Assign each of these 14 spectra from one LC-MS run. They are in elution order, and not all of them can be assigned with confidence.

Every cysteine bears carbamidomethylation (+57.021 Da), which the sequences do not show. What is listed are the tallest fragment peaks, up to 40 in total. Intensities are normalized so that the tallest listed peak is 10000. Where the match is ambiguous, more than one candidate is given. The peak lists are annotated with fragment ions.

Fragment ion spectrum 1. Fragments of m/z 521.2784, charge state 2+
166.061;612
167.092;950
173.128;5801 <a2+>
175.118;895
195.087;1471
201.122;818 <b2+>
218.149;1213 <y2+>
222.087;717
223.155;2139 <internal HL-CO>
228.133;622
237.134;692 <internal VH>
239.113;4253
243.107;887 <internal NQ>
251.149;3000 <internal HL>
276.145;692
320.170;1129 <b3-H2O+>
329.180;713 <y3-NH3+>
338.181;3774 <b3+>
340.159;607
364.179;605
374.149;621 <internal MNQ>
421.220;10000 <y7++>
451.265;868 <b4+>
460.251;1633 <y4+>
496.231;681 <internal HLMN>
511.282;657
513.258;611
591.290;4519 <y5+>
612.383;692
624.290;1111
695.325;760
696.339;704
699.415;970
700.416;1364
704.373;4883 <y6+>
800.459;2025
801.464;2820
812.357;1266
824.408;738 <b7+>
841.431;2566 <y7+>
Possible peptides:
* TVHLMNQAK 99%
Mods: none | Neutral mass: 1040.542 Da | Order not shown by the fragments: T1-V2, N6-Q7, A8-K9

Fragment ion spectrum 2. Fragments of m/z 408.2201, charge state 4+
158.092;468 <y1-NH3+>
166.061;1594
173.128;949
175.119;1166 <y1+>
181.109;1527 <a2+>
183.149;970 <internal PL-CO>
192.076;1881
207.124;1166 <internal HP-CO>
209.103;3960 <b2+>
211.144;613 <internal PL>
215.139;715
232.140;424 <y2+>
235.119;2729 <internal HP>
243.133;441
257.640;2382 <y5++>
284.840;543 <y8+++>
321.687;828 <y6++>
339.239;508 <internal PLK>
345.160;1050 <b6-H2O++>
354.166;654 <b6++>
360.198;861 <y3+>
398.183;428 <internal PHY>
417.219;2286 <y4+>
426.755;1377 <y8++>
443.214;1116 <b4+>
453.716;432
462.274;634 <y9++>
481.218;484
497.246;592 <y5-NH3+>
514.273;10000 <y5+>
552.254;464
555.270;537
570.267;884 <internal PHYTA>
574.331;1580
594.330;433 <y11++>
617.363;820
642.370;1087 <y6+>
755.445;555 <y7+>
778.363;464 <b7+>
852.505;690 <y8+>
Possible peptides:
* AHPHYTAPLKPGQGR 99%
Mods: none | Neutral mass: 1628.851 Da | Order not shown by the fragments: A1-H2, P3-H4, Y5-T6

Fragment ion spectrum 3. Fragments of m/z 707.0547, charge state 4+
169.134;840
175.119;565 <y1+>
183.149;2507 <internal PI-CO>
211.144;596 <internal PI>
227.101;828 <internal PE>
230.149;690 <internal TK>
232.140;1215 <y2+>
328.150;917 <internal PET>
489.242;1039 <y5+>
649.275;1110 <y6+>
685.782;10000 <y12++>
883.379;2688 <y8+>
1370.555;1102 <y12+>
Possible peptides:
* LMCHQCGETKPIPETCPHCGAEGR 90%
Mods: only the fixed ones | Neutral mass: 2824.190 Da | Order not shown by the fragments: L1-I12, P13-C16, P17-H18, G20-E22

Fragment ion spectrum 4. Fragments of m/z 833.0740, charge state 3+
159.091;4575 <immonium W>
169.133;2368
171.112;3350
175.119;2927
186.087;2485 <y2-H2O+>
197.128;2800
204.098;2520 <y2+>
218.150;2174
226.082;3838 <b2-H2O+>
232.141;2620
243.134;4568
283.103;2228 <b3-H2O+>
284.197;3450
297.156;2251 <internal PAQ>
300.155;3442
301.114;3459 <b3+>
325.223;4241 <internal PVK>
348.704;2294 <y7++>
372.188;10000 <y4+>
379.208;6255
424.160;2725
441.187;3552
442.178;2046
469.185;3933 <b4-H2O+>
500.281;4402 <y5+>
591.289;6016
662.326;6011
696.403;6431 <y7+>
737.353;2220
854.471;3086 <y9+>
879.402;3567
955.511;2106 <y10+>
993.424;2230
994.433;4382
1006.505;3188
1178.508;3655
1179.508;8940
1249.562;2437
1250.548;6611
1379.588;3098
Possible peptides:
* ENGWFAPRPDAEATTGTPVKPAQG 90%
Mods: none | Neutral mass: 2496.200 Da | Order not shown by the fragments: E1-G3, W4-T14, G16-T17, P18-V19, P21-A22, Q23-G24

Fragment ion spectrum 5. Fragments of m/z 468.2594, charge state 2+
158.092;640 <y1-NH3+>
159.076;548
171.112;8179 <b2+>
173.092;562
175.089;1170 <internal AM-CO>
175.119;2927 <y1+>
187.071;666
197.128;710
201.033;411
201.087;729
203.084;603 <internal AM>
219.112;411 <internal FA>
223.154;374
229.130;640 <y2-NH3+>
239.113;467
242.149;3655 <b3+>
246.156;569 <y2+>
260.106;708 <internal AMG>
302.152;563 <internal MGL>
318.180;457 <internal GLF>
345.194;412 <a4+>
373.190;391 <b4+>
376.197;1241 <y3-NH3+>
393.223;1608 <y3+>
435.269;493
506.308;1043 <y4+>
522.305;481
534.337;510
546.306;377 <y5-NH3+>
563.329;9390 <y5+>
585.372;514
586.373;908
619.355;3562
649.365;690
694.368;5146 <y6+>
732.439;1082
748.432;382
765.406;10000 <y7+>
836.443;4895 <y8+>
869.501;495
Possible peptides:
* VAAMGLFAR 99%
Mods: none | Neutral mass: 934.504 Da | Order not shown by the fragments: none
Likely interfering peptide: GCSMTHLPSFIR, 3+, precursor 469.23. Ions: y3+ 435.27, y4+ 522.31, y5+ 619.36, y6+ 732.44, y7+ 869.50

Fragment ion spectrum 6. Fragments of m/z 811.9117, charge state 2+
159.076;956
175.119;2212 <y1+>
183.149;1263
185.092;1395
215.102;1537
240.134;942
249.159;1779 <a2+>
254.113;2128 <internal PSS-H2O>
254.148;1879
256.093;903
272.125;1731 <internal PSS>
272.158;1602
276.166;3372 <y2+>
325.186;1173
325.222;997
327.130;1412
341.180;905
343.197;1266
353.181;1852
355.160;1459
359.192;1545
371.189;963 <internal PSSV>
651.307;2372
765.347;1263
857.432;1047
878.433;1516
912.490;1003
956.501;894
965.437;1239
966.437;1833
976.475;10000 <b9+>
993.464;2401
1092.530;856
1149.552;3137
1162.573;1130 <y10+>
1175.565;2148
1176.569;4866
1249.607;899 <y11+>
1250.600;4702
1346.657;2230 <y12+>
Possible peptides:
* LYPSSVPMTEELTR 90%
Mods: none | Neutral mass: 1621.809 Da | Order not shown by the fragments: L1-Y2, S5-T9, E10-L12

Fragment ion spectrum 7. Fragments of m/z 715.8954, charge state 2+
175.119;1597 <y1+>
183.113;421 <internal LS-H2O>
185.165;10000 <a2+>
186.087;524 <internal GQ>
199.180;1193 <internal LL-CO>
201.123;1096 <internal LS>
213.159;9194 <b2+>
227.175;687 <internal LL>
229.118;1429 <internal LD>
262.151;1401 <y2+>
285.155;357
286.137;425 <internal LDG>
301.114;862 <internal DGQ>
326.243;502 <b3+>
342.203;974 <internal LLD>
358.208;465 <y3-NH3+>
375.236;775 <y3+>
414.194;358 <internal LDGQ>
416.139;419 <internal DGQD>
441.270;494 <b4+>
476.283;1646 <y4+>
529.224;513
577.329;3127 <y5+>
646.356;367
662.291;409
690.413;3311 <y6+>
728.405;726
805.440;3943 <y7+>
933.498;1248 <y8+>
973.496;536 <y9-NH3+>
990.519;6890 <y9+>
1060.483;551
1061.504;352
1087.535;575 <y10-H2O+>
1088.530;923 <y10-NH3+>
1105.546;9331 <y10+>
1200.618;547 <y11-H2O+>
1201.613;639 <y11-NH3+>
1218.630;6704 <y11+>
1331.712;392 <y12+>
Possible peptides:
* VLLDGQDLTTLSR 99%
Mods: none | Neutral mass: 1429.776 Da | Order not shown by the fragments: none

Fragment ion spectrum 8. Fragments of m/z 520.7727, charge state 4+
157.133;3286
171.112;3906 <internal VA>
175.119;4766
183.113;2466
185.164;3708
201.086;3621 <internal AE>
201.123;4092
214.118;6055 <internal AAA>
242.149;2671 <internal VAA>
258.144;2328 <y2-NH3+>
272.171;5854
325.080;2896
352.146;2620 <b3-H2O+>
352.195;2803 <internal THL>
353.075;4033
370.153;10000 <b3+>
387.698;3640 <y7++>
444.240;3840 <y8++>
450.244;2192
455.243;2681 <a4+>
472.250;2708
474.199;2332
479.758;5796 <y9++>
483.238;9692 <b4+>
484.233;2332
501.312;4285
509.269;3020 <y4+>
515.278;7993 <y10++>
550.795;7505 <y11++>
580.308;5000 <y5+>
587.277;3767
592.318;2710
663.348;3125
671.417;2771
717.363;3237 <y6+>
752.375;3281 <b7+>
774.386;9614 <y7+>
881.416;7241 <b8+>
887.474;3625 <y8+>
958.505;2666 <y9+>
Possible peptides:
* MTHLPTAEVAAALGHAAYQK 99%
Mods: none | Neutral mass: 2079.062 Da | Order not shown by the fragments: M1-H3, P5-A7, A17-K20

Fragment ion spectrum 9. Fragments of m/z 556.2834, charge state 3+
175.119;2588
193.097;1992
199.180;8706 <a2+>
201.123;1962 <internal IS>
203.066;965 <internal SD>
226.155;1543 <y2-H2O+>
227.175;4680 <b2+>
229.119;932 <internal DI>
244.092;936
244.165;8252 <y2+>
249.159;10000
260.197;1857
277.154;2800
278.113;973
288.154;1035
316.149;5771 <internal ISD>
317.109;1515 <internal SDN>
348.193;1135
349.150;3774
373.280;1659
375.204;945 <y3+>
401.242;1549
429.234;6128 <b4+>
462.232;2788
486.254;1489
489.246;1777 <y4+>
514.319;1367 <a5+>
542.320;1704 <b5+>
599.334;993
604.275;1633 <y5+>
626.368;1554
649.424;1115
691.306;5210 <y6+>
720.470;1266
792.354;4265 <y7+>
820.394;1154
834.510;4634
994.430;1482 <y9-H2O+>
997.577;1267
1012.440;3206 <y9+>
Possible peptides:
* IISDIIGYTSDNMPK 99%
Mods: none | Neutral mass: 1665.828 Da | Order not shown by the fragments: S3-D4, G7-Y8, P14-K15
Likely interfering peptide: LYNAYLILK, 2+, precursor 555.83. Ions: y2+ 260.20, b2+ 277.15, y3+ 373.28, b4+ 462.23, y5+ 649.42, y7+ 834.51, y8+ 997.58

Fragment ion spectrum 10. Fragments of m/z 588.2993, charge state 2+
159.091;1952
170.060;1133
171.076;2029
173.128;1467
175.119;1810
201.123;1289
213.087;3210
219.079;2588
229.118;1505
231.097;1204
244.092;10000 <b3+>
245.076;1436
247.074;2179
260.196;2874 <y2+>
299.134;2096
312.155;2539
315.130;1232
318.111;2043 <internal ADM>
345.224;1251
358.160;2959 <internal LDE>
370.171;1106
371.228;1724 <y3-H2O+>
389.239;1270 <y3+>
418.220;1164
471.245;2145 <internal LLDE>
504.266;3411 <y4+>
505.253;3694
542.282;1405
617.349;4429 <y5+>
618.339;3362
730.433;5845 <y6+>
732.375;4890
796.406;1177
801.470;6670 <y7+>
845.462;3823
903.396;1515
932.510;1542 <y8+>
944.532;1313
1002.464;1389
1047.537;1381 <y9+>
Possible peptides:
* GADMALLDEIK 99%
Mods: none | Neutral mass: 1174.584 Da | Order not shown by the fragments: G1-A2, I10-K11

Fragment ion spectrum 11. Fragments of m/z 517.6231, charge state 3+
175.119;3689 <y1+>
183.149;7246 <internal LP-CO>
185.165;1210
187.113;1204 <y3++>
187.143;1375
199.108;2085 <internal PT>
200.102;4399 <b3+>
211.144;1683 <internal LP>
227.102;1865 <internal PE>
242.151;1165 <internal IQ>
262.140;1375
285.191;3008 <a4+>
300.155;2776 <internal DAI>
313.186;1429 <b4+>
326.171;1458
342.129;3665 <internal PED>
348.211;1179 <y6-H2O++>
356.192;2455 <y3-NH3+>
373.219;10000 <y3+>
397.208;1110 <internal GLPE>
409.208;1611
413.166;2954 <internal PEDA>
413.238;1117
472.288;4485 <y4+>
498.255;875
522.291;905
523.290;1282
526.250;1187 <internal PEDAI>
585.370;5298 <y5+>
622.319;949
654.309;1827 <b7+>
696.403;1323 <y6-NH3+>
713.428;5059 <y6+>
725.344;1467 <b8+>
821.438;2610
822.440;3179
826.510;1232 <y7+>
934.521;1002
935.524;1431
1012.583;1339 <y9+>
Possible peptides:
* AAGLPEDAIQLVPTR 99%
Mods: none | Neutral mass: 1549.847 Da | Order not shown by the fragments: A1-G3, P5-E6, P13-T14

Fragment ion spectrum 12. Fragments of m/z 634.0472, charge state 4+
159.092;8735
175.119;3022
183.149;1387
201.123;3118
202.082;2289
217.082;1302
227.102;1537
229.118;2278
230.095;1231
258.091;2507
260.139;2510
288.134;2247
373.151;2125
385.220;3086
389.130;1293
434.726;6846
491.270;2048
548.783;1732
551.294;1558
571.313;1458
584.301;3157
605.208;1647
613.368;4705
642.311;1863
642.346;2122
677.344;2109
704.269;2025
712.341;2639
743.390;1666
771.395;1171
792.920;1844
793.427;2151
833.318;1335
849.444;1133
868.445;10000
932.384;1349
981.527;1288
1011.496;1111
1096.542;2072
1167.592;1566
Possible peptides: none found
Neutral mass: 2532.160 Da

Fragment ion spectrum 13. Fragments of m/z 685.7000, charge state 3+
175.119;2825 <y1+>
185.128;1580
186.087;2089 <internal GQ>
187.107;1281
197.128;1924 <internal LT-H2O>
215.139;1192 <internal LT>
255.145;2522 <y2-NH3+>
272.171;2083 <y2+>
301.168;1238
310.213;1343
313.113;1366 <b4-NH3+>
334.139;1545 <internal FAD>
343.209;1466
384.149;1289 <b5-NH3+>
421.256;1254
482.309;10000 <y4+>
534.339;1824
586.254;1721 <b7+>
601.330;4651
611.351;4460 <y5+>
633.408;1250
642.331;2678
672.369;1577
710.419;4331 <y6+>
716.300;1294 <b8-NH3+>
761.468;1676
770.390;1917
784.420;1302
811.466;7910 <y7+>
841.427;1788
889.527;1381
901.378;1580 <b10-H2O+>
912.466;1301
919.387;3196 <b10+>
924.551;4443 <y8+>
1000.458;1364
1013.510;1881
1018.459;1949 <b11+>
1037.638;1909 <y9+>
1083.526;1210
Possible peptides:
* QSGGAGQFADVLLTVEPLPR 99%
Mods: none | Neutral mass: 2054.078 Da | Order not shown by the fragments: Q1-Q7, F8-D10, P17-L18
Likely interfering peptide: AGIDKAEVSETILGQVLTAAQGQNPAR, 4+, precursor 685.12. Ions: y3+ 343.21, y6+ 642.33, y7+ 770.39, b8+ 784.42, y8+ 841.43, y9+ 912.47, y10+ 1013.51

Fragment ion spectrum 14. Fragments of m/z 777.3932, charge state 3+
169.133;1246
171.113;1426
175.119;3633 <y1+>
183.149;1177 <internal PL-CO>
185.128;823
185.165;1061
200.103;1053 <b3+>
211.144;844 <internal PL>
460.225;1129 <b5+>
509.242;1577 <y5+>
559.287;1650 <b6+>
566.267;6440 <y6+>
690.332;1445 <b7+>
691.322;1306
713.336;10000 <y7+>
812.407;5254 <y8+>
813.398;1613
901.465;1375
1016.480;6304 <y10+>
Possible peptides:
* AAGM[Oxidation]LVMPLLTEAGFVFGGGYGR 65%
* SAGMLVMPLLTEAGFVFGGGYGR 20%
Different peptides fit this precursor.
Neutral mass: 2329.158 Da

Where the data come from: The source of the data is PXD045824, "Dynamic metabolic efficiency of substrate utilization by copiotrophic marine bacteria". Organisms in this study: Alteromonas macleodii and Ruegeria pomeroyi DSS-3. Sample conditions: strain: DSS-3; material: cells; medium: acetate. The digest was prepared with trypsin. Acquired on Orbitrap Fusion.